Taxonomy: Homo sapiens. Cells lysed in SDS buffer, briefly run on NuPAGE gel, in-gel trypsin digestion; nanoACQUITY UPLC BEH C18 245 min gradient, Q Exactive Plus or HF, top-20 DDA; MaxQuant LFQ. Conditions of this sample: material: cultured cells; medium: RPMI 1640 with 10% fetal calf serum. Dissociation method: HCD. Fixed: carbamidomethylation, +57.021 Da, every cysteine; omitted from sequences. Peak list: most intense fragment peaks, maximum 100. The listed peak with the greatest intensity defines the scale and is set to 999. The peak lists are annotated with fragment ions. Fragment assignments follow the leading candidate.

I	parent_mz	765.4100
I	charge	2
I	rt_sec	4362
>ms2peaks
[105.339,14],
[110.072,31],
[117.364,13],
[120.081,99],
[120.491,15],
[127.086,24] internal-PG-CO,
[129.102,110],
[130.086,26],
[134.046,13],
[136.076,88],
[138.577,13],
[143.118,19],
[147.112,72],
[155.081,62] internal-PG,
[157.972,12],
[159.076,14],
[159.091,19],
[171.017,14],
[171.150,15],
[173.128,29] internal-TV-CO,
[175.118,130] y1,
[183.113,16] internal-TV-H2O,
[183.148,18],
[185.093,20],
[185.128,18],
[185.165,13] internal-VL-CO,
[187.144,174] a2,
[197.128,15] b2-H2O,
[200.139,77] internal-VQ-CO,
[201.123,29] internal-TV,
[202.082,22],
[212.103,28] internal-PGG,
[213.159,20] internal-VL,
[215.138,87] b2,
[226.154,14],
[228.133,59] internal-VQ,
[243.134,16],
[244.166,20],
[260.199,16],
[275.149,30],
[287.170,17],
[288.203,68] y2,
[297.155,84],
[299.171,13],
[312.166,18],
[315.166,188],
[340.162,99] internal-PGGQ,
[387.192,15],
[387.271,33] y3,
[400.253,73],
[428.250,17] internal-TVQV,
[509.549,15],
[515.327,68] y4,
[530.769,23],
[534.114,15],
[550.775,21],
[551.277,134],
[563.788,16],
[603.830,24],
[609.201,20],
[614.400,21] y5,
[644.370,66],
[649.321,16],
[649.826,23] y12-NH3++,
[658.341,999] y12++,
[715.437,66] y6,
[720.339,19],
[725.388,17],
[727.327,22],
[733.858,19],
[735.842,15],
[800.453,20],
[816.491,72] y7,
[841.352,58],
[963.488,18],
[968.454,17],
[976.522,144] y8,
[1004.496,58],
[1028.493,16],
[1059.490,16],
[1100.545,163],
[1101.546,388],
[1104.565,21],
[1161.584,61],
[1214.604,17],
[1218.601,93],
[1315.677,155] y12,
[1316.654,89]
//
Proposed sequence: TLPGGQCTTVQVLR, secure
Modifications: only the fixed ones
Chemical formula: C64H112N20O21S
Source protein: Phospholipase D2 (PLD2, O14939)